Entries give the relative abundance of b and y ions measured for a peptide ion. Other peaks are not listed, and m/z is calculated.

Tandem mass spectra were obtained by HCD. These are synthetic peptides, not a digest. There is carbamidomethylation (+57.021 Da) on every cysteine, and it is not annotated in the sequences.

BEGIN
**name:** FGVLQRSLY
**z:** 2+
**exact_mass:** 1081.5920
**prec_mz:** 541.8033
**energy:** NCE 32
                  idx                   m/e  relative abundance %            assignment
=======================================================================================
                    1               182.081                    25                    y1
                    2               205.097                    40                    b2
                    3               295.165                     3                    y2
                    4               304.166                    22                    b3
                    5               351.208                     1                 b6^2+
                    6               390.224                     3                 y6^2+
                    7               394.724                     2                 b7^2+
                    8               417.250                     1                    b4
                    9               538.298                    17                    y4
                   10               666.357                    54                    y5
                   11               701.409                     5                    b6
                   12               779.441                   100                    y6
                   13               788.441                    11                    b7
                   14               878.509                    24                    y7
                   15               935.531                    49                    y8
END

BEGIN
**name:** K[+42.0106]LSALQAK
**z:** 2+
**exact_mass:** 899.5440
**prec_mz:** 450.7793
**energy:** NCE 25
                  idx                   m/e  relative abundance %            assignment
=======================================================================================
                    1               147.113                     5                    y1
                    2               218.150                     6                    y2
                    3               284.197                    24                    b2
                    4               346.208                     5                    y3
                    5               371.229                     6                    b3
                    6               442.266                     8                    b4
                    7               459.293                     6                    y4
                    8               530.330                     7                    y5
                    9               555.350                     2                    b5
                   10               617.362                   100                    y6
                   11               730.446                    19                    y7
END

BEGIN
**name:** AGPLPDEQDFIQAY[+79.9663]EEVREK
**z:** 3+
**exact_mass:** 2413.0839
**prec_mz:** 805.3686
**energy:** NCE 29
                  idx                   m/e  relative abundance %            assignment
=======================================================================================
                    1               147.113                     1                    y1
                    2               226.119                    36                    b3
                    3               339.203                     9                    b4
                    4               432.257                     2                    y3
                    5               531.325                     1                    y4
                    6               552.242                     1                 y8^2+
                    7               616.271                     1                 y9^2+
                    8               660.367                     1                    y5
                    9               746.348                     3                y11^2+
                   10               789.410                     3                    y6
                   11               803.861                     1                y12^2+
                   12               923.411                     5                    b9
                   13               932.412                     4                y14^2+
                   14              1032.440                     4                    y7
                   15              1038.452                   100                y16^2+
                   16              1070.479                     2                   b10
                   17              1094.994                     6                y17^2+
                   18              1103.477                     7                    y8
                   19              1231.535                     6                    y9
                   20              1344.620                     3                   y10
                   21              1491.688                     3                   y11
END

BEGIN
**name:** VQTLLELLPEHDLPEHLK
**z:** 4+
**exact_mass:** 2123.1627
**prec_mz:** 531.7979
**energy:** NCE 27
                  idx                   m/e  relative abundance %            assignment
=======================================================================================
                    1               147.113                     3                    y1
                    2               228.134                     6                    b2
                    3               260.197                     1                    y2
                    4               329.182                     4                    b3
                    5               397.256                     1                    y3
                    6               405.544                     6                y10^3+
                    7               442.266                     4                    b4
                    8               443.238                     3                y11^3+
                    9               494.764                     8                 y8^2+
                   10               555.350                     5                    b5
                   11               559.285                     2                 y9^2+
                   12               607.812                   100                y10^2+
                   13               623.351                     6                    y5
                   14               664.354                    22                y11^2+
                   15               684.393                    14                    b6
                   16               720.896                    14                y12^2+
                   17               736.435                     4                    y6
                   18               785.417                    12                y13^2+
                   19               797.477                     9                    b7
                   20               841.959                     5                y14^2+
                   21               851.462                     2                    y7
                   22               898.501                     1                y15^2+
                   23               988.521                     2                    y8
END